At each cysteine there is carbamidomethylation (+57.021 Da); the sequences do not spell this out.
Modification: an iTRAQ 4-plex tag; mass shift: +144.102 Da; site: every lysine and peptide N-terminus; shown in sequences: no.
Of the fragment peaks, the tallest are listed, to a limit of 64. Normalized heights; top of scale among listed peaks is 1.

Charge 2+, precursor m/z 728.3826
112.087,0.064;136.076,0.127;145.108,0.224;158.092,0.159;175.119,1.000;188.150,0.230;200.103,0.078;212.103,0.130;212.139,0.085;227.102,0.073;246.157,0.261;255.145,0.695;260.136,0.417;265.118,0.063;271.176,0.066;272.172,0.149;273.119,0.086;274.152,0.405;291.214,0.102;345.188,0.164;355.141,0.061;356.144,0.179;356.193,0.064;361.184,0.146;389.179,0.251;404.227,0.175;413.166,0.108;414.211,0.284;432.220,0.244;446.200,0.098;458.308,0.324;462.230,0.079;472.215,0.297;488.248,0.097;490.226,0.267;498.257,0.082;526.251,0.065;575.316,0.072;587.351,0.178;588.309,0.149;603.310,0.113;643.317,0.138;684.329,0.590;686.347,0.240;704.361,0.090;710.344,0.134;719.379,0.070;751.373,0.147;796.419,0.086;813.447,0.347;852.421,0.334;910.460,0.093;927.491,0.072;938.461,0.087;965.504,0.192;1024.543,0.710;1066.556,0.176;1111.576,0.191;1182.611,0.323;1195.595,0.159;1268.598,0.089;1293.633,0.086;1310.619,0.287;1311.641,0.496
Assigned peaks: 175.119 = y1; 458.308 = y4; 587.351 = y5; 813.447 = y7; 927.491 = y8; 1024.543 = y9; 1111.576 = y10; 1182.611 = y11; 274.152 = b1; 345.188 = b2; 432.220 = b3; 643.317 = b5; 158.092 = y1-NH3; 271.176 = y2-NH3; 796.419 = y7-NH3; 910.460 = y8-NH3; 414.211 = b3-H2O; 246.157 = a1; 404.227 = a3; 719.379 = precursor-H2O++; 212.103 = internal PN; 227.102 = internal PE; 356.144 = internal PEE; 413.166 = internal PEEG; 526.251 = internal PEEGI; 112.087 = R-NH3 immonium; 145.108 = intact tag
Candidates, best first:
  EASPNPEEGIIR | 99%
Chemical formula: C59[13C]3H102N17[15N]O22 | Calculated mass: 1454.7487 Da | Precursor mass error: +1.3 ppm | Matched intensity: 47% | Precursor neutral mass: 1454.751 Da | Stretches of unproven order: P6-E7, G9-I11

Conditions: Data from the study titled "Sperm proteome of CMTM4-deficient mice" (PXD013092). The origin of the sample is Mus musculus. The sample: material: sperm; itraq mix: Cmtm4 knockout and wild type. The digest was prepared with trypsin. The measurements were made on Q Exactive.